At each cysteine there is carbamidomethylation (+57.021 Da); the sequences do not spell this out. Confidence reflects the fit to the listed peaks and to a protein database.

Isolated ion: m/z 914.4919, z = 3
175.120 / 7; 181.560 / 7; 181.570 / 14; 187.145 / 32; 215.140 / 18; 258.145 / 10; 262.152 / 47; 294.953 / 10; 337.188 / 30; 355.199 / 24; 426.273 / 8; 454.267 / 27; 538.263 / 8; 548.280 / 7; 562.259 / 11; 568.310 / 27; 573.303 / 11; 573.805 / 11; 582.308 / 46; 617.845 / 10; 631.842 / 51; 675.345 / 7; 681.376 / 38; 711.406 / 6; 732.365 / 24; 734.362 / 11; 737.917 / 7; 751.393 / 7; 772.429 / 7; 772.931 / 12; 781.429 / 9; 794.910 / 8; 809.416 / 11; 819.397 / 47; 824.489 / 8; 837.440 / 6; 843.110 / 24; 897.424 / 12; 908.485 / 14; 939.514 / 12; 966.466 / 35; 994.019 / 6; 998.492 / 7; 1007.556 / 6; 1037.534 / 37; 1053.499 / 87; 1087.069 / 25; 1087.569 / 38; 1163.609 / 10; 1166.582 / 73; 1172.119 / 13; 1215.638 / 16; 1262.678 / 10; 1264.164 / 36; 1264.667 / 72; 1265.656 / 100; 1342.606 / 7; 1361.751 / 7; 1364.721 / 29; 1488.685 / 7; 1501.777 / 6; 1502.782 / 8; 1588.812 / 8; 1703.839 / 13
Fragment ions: 175.120: y1 +R, 262.152: y2 +S, 562.259: y5 +NAD, 675.345: y6 +L, 732.365: y7 +G, 819.397: y8 +S, 966.466: y9 +F, 1053.499: y10 +S, 1166.582: y11 +L, 1265.656: y12 +V, 1364.721: y13 +V, 1501.777: y14 +H, 751.393: y14 2+, 1588.812: y15 +S, 794.910: y15 2+, 1703.839: y16 +D, 994.019: y18 2+ +K(+42.01)I, 1037.534: y19 2+ +S, 1087.069: y20 2+ +V, 1172.119: y21 2+ +K(+42.01), 1215.638: y22 2+ +S, 1264.164: y23 2+ +P, 843.110: y23 3+, 215.140: b2 +IT, 1163.609: y21-NH3 2+, 454.267: b8-H2O 2+, 187.145: a2, 908.485: prec-H2O 3+, 258.145: int. SK(+42.01), 337.188: int. PSK(+42.01)-H2O, 355.199: int. PSK(+42.01), 711.406: int. PSK(+42.01)VSK(+42.01), 1087.569: y20 2+ 13C, 1264.667: y23 2+ 13C, 1502.782: y14 13C
Candidate: ITPSK(+42.01)VSK(+42.01)IDSHVVLSFSGLNADSR
Estimated probability: 90%
Modifications: acetylation on K5 and acetylation on K8; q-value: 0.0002; Protein: Proteasome subunit alpha type-4 (PRE6, P40303); Location: 59-83; Species: Saccharomyces cerevisiae

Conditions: The origin of the sample is Saccharomyces cerevisiae. Peptides were produced with trypsin as the protease. Precursors were fragmented using HCD; instrument: Orbitrap Eclipse.